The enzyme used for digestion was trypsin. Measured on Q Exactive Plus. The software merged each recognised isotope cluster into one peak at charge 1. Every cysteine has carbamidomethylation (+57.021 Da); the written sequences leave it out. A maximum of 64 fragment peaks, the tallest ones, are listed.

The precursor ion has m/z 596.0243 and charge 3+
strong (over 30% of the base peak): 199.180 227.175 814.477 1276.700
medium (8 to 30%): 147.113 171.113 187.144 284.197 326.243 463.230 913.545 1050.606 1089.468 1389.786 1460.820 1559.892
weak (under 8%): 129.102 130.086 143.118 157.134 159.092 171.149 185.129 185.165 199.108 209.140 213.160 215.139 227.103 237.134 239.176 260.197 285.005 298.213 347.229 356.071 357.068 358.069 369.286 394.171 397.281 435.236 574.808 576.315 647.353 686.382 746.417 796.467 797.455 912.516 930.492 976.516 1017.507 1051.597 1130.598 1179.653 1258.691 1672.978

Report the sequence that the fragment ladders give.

The neutral mass is 1785.051 Da for the 3+ precursor at m/z 596.0243.

y fragments, read from the C-terminus, starting with one water and one proton (19.018):
y1 147.113: +128.095 = K
y2 260.197: +113.084 = L/I
y3 347.229: +87.032 = S
y? 814.477: +467.248 = a gap that this step does not resolve
y? 913.545: +99.068 = V
y? 1050.606: +137.061 = H
y? 1179.653: +129.047 = E
y? 1276.700: +97.047 = P
y? 1389.786: +113.086 = L/I
y? 1460.820: +71.034 = A
y? 1559.892: +99.072 = V
y? 1672.978: +113.086 = L/I
From: last y ion; to: whole peptide (MH+); difference: 113.08 = L/I

b ladder (N-terminus first), start = proton (1.007):
b2 227.175: +226.168 = possibly L/I + L/I
b3 326.243: +99.068 = V
b4 397.281: +71.038 = A

Partial sequence: LLVALPEHV[467.248 Da]SLK. Any L could be I.

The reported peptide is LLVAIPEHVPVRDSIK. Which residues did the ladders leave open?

- PVRD: calculated 467.249, observed 467.248
The peptide's calculated mass is 1785.051 Da.

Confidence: 0.99
Assignments: 129.102 [y1-H2O]; 130.086 [y1-NH3]; 143.118 [int. VA-CO]; 147.113 [y1]; 157.134 [int. AI-CO]; 171.113 [int. VA]; 185.129 [int. AI]; 185.165 [int. LV-CO]; 199.108 [int. PE-CO]; 199.180 [a2]; 209.140 [int. HV-CO]; 213.160 [int. LV]; 227.103 [int. PE]; 227.175 [b2]; 237.134 [int. HV]; 260.197 [y2]; 284.197 [int. LVA]; 326.243 [b3]; 347.229 [y3]; 369.286 [a4]; 397.281 [b4]; 463.230 [int. PEHV]; 796.467 [y7-H2O]; 797.455 [y7-NH3]; 814.477 [y7]; 913.545 [y8]; 1050.606 [y9]; 1179.653 [y10]; 1258.691 [y11-H2O]; 1276.700 [y11]; 1389.786 [y12]; 1460.820 [y13]; 1559.892 [y14]; 1672.978 [y15]